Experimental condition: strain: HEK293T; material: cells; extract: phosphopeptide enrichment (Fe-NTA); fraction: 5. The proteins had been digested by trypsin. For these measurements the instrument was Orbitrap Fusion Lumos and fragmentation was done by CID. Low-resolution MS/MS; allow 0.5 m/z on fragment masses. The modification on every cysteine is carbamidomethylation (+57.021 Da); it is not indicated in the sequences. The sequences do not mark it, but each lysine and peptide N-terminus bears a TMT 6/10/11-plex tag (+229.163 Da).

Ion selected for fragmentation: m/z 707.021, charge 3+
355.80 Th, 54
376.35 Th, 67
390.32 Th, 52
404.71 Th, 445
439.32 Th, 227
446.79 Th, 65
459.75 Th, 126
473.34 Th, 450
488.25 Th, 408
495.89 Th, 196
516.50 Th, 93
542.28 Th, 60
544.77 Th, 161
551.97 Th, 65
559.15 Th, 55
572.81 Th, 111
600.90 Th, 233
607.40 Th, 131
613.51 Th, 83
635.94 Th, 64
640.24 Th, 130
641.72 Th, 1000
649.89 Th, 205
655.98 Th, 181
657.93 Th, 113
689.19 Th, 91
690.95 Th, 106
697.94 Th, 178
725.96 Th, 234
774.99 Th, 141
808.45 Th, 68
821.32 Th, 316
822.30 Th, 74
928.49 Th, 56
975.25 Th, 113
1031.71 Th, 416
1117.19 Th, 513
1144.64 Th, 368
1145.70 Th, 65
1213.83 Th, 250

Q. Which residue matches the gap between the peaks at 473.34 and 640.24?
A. The gap is 166.90, which matches serine (S) with phosphorylation, residue mass 167.00.

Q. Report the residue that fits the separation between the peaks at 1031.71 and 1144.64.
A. The peaks are 112.93 apart, matching leucine or isoleucine (L/I) with residue mass 113.08.

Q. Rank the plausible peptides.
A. TLDFDPLLS[Phospho]PAS[Phospho]PK
Confidence: confident
Other contenders: none in contention

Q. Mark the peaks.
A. y1 at 376.35; y2 at 473.34; y3 at 640.24; y5 at 808.45; y5++ at 404.71; y6 at 975.25; y6++ at 488.25; y7++ at 544.77; y9++ at 649.89; b3 at 559.15; b5 at 821.32; b6++ at 459.75; b7 at 1031.71; b7++ at 516.50; b8 at 1144.64; b8++ at 572.81; y3-H3PO4 at 542.28; y4-H3PO4 at 613.51; y5-H3PO4++ at 355.80; y6-H3PO4++ at 439.32; y7-H3PO4++ at 495.89; y9-H3PO4++ at 600.90; b9-H3PO4++ at 607.40; b10-H3PO4++ at 655.98; b12-H3PO4++ at 774.99; b5 isotope at 822.30; b8 isotope at 1145.70

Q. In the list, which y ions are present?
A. y1, y2, y3, y5, y6, y7 and y9.

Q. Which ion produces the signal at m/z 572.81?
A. The peak at m/z 572.81 is the ion b8++, which here means the first 8 residues (TLDFDPLL), charge 2+.